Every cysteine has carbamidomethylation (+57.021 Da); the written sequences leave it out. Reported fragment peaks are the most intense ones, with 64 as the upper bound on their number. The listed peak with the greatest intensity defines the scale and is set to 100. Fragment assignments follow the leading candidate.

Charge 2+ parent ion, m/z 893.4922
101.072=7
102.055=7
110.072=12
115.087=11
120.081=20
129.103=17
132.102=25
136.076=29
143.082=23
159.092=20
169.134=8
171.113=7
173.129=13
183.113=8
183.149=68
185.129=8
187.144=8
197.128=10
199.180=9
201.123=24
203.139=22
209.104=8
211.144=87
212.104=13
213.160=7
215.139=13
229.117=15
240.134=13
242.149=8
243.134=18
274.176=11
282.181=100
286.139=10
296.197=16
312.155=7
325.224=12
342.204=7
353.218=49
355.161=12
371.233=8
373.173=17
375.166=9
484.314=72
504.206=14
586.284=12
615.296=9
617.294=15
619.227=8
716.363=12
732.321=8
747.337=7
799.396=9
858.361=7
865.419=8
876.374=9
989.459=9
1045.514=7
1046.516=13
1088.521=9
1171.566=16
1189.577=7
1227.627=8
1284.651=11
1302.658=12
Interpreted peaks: [(132.102, "y1"), (203.139, "y2"), (274.176, "y3"), (484.314, "y5"), (373.173, "b3"), (747.337, "b6"), (876.374, "b7"), (989.459, "b8"), (1088.521, "b9"), (1189.577, "b10"), (1302.658, "b11"), (185.129, "y2-H2O"), (240.134, "b2-H2O"), (355.161, "b3-H2O"), (858.361, "b7-H2O"), (1171.566, "b10-H2O"), (586.284, "b10-H2O 2+"), (1284.651, "b11-H2O"), (102.055, "a1"), (282.181, "internal PLA"), (342.204, "internal ELV"), (353.218, "internal PLAA"), (375.166, "internal PNY"), (617.294, "internal PNYEL"), (716.363, "internal PNYELV"), (136.076, "Imm-Y")]
Proposed peptide: EKDPNYELVTIPLAAL
Confidence: 90%
Modifications: none; Mass error: +7.7 ppm; Matched intensity: 47%; Protein's organism: Saccharomyces cerevisiae; Specificity: one end was not made by the enzyme; Order not fixed by the main ion series: E1-D3, P4-Y6, P12-L13

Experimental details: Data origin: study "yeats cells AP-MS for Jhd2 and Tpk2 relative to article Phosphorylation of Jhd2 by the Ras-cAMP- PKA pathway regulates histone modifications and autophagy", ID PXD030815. The material is from Saccharomyces cerevisiae. Yeast grown in YPD to OD600 1.0; bead-beater lysis; anti-FLAG or IgG bead pull-down of tagged bait; on-bead reduction, alkylation, trypsin digestion; C18 desalting; nanoLC (PepMap C18, 70 min gradient) on Q Exactive HF, DDA; Proteome Discoverer search with phosphosites. Experimental condition: material: affinity-purified protein complexes from cell lysate; medium: YPD rich medium; time: grown to OD600 1.0; extract: anti-FLAG or IgG bead affinity purification, on-bead trypsin digest. The digesting enzyme was trypsin. Fragmentation by HCD; spectra measured on Q Exactive HF.